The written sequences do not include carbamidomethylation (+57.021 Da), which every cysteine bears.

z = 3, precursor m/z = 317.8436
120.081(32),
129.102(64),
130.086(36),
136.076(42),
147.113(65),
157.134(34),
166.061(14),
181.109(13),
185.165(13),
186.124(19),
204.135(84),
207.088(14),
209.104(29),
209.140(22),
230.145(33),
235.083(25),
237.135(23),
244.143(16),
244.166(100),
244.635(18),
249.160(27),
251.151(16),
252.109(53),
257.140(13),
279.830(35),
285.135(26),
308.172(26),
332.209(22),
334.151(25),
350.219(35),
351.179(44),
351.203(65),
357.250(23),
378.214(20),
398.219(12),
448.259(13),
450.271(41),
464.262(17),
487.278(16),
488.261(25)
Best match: [Carbamyl]-AHVLHFGK
Probability: 0.99
PTMs: carbamylation on the N-terminus; Calculated monoisotopic mass: 950.5086 Da; Precursor mass error: +0.4 ppm; Explained intensity: 49%; Bonds covered: 7 of 7; From protein: Mini-chromosome maintenance complex-binding protein (MCMBP, Q9BTE3); Protein positions: 94-101; Protein's organism: Homo sapiens; Precursor neutral mass: 950.509 Da; Order not fixed by the main ion series: none
Peak identities:
120.081(32) imm F,
129.102(64) y1-H2O,
130.086(36) y1-NH3,
136.076(42) unassigned,
147.113(65) y1,
157.134(34) unassigned,
166.061(14) unassigned,
181.109(13) unassigned,
185.165(13) unassigned,
186.124(19) y2-H2O,
204.135(84) y2,
207.088(14) unassigned,
209.104(29) unassigned,
209.140(22) unassigned,
230.145(33) unassigned,
235.083(25) unassigned,
237.135(23) unassigned,
244.143(16) unassigned,
244.166(100) unassigned,
244.635(18) y4++,
249.160(27) unassigned,
251.151(16) unassigned,
252.109(53) b2,
257.140(13) unassigned,
279.830(35) y7+++,
285.135(26) unassigned,
308.172(26) unassigned,
332.209(22) unassigned,
334.151(25) unassigned,
350.219(35) internal-HVL,
351.179(44) b3,
351.203(65) y3,
357.250(23) unassigned,
378.214(20) unassigned,
398.219(12) internal-LHF,
448.259(13) unassigned,
450.271(41) unassigned,
464.262(17) b4,
487.278(16) internal-HVLH,
488.261(25) y4

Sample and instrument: Sample from Homo sapiens. Conditions of this sample: clinical group: histologically normal; time: adult; material: monocytes; extract: basic reversed-phase peptide fractionation; method: basic reversed-phase fractionation, LTQ Orbitrap Elite; fraction: 27. Protease: trypsin. Fragmentation | HCD.